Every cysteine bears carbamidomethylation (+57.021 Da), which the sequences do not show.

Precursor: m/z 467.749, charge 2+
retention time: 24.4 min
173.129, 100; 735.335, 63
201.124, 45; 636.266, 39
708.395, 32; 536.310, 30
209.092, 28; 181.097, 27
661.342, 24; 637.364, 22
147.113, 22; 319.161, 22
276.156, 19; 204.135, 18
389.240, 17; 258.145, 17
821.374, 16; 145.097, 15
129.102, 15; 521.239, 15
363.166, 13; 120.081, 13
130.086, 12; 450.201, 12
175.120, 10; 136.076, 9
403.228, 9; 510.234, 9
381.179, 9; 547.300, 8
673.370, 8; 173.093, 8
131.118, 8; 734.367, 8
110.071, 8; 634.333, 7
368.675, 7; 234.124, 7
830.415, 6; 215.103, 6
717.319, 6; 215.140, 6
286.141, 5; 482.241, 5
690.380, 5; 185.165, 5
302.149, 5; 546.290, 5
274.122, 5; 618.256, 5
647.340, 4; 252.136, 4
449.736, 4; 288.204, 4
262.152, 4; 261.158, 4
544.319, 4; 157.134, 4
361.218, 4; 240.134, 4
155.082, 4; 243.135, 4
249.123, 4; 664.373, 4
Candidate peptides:
1. EPATFIEK: 99%
Modified residues: none | Elemental formula: C43H67N9O14 | Monoisotopic mass: 933.4807 Da | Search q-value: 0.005 | Protein: Titin (Ttn, A2ASS6) | Protein positions: 5185-5192 | Taxon: Mus musculus | Residues whose order the peaks leave open: A3-T4
Labelled peaks:
immonium F: 120.081
y1-H2O: 129.102
y1-NH3: 130.086
y1: 147.113
b2-H2O: 209.092
y2-H2O: 258.145
y2: 276.156
b4-H2O: 381.179
y3: 389.240
y7++: 403.228
y4: 536.310
y6-H2O: 690.380
y6: 708.395
Another precursor seems to contribute: LCNWVSR, 2+, precursor 467.73. Ions: y1 175.120, y2 262.152, b2 274.122, y3 361.218, y4 547.300, y5 661.342, y6 821.374

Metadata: This one is from Mus musculus. Recorded for this sample: material: primary myoblasts; genotype: floxed control (Tnf flox); time: 2 days differentiation; extract: nuclear protein fraction. Proteins were cut into peptides with trypsin. The peptide ions were fragmented by HCD; the mass spectrometer was Orbitrap Exploris 480.